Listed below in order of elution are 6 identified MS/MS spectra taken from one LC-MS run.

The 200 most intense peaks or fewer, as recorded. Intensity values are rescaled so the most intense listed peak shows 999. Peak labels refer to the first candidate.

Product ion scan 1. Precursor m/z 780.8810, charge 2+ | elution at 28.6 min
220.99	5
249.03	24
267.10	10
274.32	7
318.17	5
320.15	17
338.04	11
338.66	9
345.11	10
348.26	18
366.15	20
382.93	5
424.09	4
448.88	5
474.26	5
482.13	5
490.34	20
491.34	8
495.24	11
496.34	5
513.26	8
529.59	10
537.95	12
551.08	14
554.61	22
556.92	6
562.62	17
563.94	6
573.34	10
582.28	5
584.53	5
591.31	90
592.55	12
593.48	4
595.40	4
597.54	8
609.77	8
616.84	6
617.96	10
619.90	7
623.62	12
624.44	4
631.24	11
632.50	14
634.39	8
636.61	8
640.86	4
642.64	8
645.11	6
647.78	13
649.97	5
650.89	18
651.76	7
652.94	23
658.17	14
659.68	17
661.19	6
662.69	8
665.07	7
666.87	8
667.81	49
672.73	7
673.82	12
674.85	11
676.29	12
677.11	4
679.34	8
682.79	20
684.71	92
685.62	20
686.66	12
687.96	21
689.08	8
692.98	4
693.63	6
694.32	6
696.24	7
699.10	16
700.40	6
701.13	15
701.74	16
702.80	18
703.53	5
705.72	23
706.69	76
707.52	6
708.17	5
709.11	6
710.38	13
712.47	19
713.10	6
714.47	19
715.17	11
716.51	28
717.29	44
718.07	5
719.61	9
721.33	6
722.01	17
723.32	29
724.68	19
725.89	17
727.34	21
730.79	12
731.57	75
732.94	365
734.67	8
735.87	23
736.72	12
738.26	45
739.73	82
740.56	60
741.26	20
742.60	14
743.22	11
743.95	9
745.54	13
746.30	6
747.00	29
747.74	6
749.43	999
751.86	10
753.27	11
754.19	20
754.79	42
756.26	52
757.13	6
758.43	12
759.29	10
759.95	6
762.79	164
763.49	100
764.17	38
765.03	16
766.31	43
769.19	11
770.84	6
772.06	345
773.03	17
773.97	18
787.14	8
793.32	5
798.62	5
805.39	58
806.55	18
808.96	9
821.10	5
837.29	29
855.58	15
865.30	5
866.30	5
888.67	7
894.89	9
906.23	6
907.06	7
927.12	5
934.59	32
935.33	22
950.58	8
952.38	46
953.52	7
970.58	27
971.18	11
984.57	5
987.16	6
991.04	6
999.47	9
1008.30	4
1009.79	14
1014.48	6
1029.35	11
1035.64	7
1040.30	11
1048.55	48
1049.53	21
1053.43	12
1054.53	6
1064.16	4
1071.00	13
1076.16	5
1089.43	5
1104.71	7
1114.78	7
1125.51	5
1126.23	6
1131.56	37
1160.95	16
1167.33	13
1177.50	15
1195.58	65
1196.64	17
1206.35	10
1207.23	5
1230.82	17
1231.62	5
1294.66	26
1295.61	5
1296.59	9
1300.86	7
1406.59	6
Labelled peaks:
* 249.03 = b2-H2O
* 366.15 = b3
* 490.34 = y2
* 491.34 = y2 M+1
* 591.31 = y3
* 716.51 = y10++
* 738.26 = b6-H2O
* 756.26 = b6
* 757.13 = b6 M+1
* 772.06 = parent-H2O++
* 805.39 = y5
* 806.55 = y5 M+1
* 837.29 = b7-H2O
* 934.59 = y6
* 952.38 = b8-H2O
* 953.52 = b8-H2O M+1
* 970.58 = b8
* 1048.55 = y7
* 1049.53 = y7 M+1
* 1195.58 = y8
* 1196.64 = y8 M+1
* 1294.66 = y9
* 1295.61 = y9 M+1
Proposed peptide: EHVM[Oxidation]NEVDTNK[TMT6plex]
Confidence in the match: firm
Molecular formula: C61[13C]4H106N17[15N]O24S

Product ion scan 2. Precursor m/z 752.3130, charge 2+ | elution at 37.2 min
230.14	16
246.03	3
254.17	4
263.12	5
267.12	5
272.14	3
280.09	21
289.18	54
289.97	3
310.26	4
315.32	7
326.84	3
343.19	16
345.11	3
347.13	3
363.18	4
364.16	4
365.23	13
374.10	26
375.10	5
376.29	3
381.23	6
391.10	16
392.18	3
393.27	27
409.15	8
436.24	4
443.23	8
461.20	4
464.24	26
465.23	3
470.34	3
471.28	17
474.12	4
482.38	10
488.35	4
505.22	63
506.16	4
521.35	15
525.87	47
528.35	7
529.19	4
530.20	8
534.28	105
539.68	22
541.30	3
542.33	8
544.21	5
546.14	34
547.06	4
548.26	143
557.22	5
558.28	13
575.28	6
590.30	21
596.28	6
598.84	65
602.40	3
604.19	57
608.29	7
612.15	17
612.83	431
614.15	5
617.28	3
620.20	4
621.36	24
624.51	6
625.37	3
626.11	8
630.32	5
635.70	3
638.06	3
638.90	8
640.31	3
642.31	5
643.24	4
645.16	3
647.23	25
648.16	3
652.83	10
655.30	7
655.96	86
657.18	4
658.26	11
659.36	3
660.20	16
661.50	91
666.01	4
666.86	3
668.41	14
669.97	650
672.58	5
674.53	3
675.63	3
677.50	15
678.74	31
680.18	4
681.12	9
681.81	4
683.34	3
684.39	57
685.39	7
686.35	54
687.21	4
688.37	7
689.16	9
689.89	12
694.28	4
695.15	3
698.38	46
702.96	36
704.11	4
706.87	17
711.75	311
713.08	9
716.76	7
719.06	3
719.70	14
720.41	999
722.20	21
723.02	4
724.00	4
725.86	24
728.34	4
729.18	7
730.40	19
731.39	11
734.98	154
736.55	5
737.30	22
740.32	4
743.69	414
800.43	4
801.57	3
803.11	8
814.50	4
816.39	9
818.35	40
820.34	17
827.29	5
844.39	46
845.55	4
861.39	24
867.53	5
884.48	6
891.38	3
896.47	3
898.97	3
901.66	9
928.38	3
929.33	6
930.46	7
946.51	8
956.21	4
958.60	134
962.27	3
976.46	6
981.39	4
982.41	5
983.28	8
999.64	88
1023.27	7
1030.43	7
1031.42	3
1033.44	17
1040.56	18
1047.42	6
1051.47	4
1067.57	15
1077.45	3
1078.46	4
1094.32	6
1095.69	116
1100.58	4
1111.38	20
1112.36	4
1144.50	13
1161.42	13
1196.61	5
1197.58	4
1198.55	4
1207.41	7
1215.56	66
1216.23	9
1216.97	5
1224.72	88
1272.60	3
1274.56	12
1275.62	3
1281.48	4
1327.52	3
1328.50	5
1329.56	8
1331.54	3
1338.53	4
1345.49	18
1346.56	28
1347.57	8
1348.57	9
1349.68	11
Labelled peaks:
* 280.09 = y2
* 393.27 = b1
* 464.24 = b2
* 465.23 = b2 M+1
* 612.83 = b8++
* 669.97 = b9++
* 684.39 = b4
* 685.39 = b4 M+1
* 743.69 = parent-H2O++
* 844.39 = b5
* 845.55 = b5 M+1
* 958.60 = b6
* 1095.69 = b7
* 1111.38 = y9
* 1112.36 = y9 M+1
* 1224.72 = b8
Proposed peptide: [TMT6plex]-YAGYC[Carbamidomethyl]NHENM[Oxidation]
Confidence in the match: firm
Molecular formula: C60[13C]4H91N16[15N]O21S2

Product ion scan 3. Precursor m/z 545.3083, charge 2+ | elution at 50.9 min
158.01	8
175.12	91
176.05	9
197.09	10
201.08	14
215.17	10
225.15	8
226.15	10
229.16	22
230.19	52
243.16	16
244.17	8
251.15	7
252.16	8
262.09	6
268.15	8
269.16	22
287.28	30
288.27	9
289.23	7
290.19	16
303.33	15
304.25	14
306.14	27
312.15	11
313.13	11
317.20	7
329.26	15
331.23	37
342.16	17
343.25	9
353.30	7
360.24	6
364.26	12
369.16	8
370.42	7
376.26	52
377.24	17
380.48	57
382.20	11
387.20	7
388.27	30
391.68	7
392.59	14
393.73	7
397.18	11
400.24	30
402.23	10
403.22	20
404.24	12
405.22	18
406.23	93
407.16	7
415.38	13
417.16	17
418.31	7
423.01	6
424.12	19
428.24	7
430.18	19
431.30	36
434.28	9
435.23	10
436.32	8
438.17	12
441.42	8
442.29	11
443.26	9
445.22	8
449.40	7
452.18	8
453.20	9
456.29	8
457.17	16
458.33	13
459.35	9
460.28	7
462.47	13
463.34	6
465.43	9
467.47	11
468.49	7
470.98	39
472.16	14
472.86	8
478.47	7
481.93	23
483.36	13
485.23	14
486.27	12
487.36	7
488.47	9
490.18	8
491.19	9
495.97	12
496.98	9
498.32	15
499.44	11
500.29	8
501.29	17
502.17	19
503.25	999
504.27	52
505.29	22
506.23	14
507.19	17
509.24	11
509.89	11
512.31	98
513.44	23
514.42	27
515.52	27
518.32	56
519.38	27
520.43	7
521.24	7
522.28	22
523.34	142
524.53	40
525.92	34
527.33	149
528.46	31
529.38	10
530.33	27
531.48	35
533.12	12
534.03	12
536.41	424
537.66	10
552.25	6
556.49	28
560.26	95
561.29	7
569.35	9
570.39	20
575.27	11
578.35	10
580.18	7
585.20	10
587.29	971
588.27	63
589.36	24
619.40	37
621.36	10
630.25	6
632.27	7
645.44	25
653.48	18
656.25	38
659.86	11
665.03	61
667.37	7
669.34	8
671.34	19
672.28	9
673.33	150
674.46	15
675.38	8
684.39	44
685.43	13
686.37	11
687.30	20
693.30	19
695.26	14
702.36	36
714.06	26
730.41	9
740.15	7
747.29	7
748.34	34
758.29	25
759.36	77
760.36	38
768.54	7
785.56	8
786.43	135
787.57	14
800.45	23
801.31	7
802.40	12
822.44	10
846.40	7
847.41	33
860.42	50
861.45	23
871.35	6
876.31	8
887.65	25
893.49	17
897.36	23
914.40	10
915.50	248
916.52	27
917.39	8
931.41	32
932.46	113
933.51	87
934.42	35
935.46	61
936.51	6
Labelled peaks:
* 175.12 = y1
* 331.23 = b1
* 388.27 = b2
* 400.24 = y3-NH3
* 503.25 = b3
* 504.27 = b3 M+1
* 512.31 = y4-H2O
* 513.44 = y4-H2O M+1
* 530.33 = y4
* 536.41 = parent-H2O++
* 560.26 = b4
* 561.29 = b4 M+1
* 587.29 = y5
* 588.27 = y5 M+1
* 656.25 = b5-NH3
* 673.33 = b5
* 674.46 = b5 M+1
* 684.39 = y6-H2O
* 685.43 = y6-H2O M+1
* 702.36 = y6
* 759.36 = y7
* 760.36 = y7 M+1
* 786.43 = b6
* 787.57 = b6 M+1
* 897.36 = b7-H2O
* 915.50 = b7
* 916.52 = b7 M+1
Proposed peptide: [TMT6plex]-TGN[Deamidated]GLLER
Confidence in the match: firm
Molecular formula: C43[13C]4H81N12[15N]O16

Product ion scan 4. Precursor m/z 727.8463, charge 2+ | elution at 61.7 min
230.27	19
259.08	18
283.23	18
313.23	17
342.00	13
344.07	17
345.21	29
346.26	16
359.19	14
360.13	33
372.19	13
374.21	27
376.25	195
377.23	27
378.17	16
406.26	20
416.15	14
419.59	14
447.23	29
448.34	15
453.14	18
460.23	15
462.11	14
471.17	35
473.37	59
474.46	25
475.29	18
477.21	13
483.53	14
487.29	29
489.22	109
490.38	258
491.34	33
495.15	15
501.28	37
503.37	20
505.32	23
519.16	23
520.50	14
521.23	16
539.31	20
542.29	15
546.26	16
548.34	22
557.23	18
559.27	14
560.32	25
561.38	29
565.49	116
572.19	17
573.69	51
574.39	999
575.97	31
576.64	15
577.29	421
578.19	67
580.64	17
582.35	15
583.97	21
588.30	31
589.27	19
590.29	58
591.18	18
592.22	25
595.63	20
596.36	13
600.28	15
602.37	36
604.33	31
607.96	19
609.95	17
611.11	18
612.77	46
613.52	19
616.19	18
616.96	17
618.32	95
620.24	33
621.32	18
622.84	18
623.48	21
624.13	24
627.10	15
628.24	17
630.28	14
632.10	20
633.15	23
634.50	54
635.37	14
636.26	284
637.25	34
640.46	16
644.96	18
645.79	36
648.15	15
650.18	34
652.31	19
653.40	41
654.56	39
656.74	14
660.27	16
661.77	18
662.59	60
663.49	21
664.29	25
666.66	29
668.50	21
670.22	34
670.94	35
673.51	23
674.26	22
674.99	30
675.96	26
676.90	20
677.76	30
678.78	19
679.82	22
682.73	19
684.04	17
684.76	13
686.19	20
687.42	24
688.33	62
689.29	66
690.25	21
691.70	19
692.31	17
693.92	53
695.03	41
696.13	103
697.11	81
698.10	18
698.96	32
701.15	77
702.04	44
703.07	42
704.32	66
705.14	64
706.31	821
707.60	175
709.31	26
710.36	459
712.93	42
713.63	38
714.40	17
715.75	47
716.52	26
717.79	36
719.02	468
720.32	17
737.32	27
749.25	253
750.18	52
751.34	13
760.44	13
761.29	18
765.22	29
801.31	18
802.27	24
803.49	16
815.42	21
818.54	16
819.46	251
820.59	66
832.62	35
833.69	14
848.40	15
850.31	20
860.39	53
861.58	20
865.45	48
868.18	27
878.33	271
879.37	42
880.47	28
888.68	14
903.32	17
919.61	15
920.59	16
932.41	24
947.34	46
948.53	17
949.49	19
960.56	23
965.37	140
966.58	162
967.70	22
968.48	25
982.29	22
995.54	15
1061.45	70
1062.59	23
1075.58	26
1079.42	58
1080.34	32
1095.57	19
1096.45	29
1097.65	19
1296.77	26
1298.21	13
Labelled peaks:
* 360.13 = b3
* 376.25 = y1
* 377.23 = y1 M+1
* 471.17 = b4-H2O
* 489.22 = b4
* 490.38 = y2
* 491.34 = y2 M+1
* 560.32 = y3-NH3
* 577.29 = y3
* 578.19 = y3 M+1
* 618.32 = b5-H2O
* 636.26 = b5
* 637.25 = b5 M+1
* 688.33 = y4-H2O
* 706.31 = y4
* 719.02 = parent-H2O++
* 749.25 = b6
* 750.18 = b6 M+1
* 819.46 = y5
* 820.59 = y5 M+1
* 860.39 = b7-H2O
* 861.58 = b7-H2O M+1
* 878.33 = b7
* 879.37 = b7 M+1
* 947.34 = b8-H2O
* 965.37 = b8
* 966.58 = y6
* 967.70 = y6 M+1
* 1061.45 = b9-H2O
* 1062.59 = b9-H2O M+1
* 1079.42 = b9
* 1080.34 = b9 M+1
Proposed peptide: DDEEFIESNK[TMT6plex]
Confidence in the match: firm
Molecular formula: C59[13C]4H96N13[15N]O25

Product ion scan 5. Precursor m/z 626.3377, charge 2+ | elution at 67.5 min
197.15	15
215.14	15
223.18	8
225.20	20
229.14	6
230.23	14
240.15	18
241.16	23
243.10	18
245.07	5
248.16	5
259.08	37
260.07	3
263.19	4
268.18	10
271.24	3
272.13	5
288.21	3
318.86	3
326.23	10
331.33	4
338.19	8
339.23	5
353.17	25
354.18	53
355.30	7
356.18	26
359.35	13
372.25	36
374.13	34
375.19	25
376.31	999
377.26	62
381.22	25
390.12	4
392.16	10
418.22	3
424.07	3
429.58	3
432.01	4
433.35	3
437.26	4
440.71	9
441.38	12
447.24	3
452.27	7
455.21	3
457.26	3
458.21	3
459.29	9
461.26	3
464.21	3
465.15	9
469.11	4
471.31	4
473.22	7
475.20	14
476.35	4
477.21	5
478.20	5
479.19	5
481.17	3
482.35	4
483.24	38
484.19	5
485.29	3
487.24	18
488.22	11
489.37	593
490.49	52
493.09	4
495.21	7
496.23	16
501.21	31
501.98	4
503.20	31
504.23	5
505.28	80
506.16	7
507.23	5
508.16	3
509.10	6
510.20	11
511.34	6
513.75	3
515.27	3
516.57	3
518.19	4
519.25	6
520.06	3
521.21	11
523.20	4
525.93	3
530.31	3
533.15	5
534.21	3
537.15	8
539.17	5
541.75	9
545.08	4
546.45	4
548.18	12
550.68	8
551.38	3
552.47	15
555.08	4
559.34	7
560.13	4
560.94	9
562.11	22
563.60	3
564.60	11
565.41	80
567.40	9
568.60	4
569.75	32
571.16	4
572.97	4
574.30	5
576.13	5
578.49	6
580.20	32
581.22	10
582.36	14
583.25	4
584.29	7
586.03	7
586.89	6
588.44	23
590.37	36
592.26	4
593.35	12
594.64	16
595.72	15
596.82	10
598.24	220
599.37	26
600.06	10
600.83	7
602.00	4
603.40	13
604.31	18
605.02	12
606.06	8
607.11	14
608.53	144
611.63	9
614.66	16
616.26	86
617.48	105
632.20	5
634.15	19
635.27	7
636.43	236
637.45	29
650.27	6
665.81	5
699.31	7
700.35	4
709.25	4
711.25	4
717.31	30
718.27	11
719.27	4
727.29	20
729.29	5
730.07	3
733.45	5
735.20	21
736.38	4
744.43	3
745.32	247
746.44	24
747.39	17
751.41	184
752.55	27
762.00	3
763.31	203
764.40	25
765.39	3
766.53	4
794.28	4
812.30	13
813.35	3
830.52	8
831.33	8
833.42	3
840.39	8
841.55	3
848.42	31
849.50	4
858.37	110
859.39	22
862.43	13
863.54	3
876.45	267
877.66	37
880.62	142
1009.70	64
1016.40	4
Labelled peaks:
* 354.18 = b3-H2O
* 355.30 = b3-H2O M+1
* 372.25 = b3
* 376.31 = y1
* 377.26 = y1 M+1
* 483.24 = b4-H2O
* 484.19 = b4-H2O M+1
* 489.37 = y2
* 490.49 = y2 M+1
* 501.21 = b4
* 505.28 = y6++
* 598.24 = b5-H2O
* 599.37 = b5-H2O M+1
* 616.26 = b5
* 617.48 = parent-H2O++
* 636.43 = y3
* 637.45 = y3 M+1
* 745.32 = b6-H2O
* 746.44 = b6-H2O M+1
* 751.41 = y4
* 752.55 = y4 M+1
* 763.31 = b6
* 764.40 = b6 M+1
* 848.42 = a7
* 858.37 = b7-H2O
* 859.39 = b7-H2O M+1
* 876.45 = b7
* 880.62 = y5
* 1009.70 = y6
Proposed peptide: ELEEDFIK[TMT6plex]
Confidence in the match: firm
Molecular formula: C54[13C]4H91N10[15N]O19

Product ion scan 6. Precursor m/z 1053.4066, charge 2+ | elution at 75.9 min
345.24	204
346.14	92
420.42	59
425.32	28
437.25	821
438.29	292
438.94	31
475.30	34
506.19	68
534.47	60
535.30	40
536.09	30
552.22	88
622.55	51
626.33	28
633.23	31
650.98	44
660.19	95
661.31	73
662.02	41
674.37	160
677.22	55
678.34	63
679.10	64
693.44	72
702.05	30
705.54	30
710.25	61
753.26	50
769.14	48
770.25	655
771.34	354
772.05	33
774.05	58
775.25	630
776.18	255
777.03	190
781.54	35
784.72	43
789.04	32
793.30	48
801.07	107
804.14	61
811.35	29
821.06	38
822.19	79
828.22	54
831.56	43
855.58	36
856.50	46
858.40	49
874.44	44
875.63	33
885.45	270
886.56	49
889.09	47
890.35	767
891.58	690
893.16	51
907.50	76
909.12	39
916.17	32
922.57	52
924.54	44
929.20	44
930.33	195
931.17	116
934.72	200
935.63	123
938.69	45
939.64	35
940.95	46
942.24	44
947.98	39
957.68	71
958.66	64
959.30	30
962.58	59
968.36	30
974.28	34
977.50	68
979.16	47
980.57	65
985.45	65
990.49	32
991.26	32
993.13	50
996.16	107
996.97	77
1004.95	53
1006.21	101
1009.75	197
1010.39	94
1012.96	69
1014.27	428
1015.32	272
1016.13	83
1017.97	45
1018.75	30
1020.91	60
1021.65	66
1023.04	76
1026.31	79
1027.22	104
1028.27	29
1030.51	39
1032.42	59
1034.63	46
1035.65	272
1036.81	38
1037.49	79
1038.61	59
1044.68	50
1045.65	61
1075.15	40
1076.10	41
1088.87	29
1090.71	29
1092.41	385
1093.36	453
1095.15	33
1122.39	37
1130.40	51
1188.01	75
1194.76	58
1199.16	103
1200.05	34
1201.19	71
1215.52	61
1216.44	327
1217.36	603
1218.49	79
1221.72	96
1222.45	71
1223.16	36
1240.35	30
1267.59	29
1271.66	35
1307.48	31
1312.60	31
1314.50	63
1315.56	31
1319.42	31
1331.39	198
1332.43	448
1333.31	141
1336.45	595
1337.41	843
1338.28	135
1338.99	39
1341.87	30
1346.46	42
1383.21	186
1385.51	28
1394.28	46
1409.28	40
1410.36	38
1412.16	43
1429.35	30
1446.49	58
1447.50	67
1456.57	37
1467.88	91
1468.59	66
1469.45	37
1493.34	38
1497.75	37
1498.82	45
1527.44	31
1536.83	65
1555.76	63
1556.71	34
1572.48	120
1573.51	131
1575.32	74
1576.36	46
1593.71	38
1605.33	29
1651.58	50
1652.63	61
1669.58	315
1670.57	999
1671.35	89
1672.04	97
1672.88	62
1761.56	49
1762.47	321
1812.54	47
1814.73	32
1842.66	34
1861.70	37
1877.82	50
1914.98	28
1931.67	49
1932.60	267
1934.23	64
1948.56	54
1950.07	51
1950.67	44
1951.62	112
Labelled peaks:
* 345.24 = b1
* 437.25 = y3
* 438.29 = y3 M+1
* 552.22 = y4
* 660.19 = b3
* 753.26 = y6-NH3
* 770.25 = y6
* 771.34 = y6 M+1
* 775.25 = b4
* 776.18 = b4 M+1
* 885.45 = y7
* 886.56 = y7 M+1
* 890.35 = b5
* 959.30 = b6-H2O
* 1014.27 = y8
* 1015.32 = y8 M+1
* 1092.41 = b7
* 1216.44 = y10
* 1331.39 = y11
* 1336.45 = b9
* 1446.49 = y12
* 1651.58 = b12-H2O
* 1652.63 = b12-NH3
* 1669.58 = b12
* 1761.56 = y14
* 1931.67 = b14
Proposed peptide: [TMT6plex]-DWEDDSDEDMSN[Deamidated]FDR
Confidence in the match: firm
Molecular formula: C83[13C]4H121N20[15N]O38S

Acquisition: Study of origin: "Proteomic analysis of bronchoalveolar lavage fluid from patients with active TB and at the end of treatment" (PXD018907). This sample is of Homo sapiens origin. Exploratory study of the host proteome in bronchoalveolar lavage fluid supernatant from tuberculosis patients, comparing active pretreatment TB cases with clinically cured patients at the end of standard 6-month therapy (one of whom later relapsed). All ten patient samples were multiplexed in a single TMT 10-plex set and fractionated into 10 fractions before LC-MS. BALF supernatant filtered, concentrated, albumin/IgG depleted, acetone precipitated, FASP trypsin digestion, TMT 10-plex labelling, pooled, C18 StageTip high-pH fractionation (10 fractions); nanoLC C18, Orbitrap Fusion Lumos, positive DDA SPS-MS3. Recorded for this sample: material: bronchoalveolar lavage fluid supernatant; mixed groups: active TB pretreatment and end of treatment in one TMT set; extract: albumin and IgG depleted, C18 StageTip fractionated peptides; fraction: fraction 1. Proteins were proteolysed with trypsin. Recorded with CID fragmentation (instrument: Orbitrap Fusion Lumos). The fragment scans are low resolution (about ±0.5 m/z).